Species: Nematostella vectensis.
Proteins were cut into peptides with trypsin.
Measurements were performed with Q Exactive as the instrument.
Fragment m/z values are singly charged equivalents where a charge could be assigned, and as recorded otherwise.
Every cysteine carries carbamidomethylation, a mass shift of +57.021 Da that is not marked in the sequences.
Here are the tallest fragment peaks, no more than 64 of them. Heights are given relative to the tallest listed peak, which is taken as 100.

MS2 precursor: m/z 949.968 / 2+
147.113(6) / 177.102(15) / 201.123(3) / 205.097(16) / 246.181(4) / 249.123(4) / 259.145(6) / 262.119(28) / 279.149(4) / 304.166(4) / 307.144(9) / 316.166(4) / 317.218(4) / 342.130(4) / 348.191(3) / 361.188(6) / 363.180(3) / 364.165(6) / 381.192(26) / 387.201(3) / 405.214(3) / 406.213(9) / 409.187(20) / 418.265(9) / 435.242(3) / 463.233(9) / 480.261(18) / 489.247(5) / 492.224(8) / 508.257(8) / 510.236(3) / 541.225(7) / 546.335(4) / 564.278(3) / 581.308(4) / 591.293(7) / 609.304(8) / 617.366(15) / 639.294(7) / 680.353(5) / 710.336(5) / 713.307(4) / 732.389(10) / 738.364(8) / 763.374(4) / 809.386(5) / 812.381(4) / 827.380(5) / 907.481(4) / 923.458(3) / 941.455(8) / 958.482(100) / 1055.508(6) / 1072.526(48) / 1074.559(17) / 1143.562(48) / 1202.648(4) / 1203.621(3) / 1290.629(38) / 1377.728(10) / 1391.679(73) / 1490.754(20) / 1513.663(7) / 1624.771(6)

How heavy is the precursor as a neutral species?
Take the m/z, subtract 1.00728, multiply what remains by 2, and you get 1897.921 Da.

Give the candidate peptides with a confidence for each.
GFGFVTFANPEDAQTAVK 99%

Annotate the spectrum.
y1 (147.113), y2 (246.181), y3 (317.218), y4 (418.265), y6 (617.366), y7 (732.389), y9 (958.482), y10 (1072.526), y11 (1143.562), y12 (1290.629), y13 (1391.679), y14 (1490.754), b2 (205.097), b3 (262.119), b4 (409.187), b5 (508.257), b6 (609.304), b9 (941.455), y10-NH3 (1055.508), b6-H2O (591.293), b7-H2O (738.364), a2 (177.102), a4 (381.192), a5 (480.261), a6 (581.308), internal VT (201.123), internal TF (249.123), internal GFV (304.166), internal PED (342.130), internal FVT (348.191), internal GFVT (405.214), internal PEDAQ (541.225)

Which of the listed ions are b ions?
b2, b3, b4, b5, b6 and b9.

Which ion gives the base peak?
Assignment for m/z 958.482: y9, i.e. the last 9 residues (PEDAQTAVK), charge 1+.

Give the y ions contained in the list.
y1, y2, y3, y4, y6, y7, y9, y10, y11, y12, y13 and y14.

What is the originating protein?
RRM domain-containing protein (NEMVEDRAFT_v1g223921, A7T8T6), residues 57 to 74.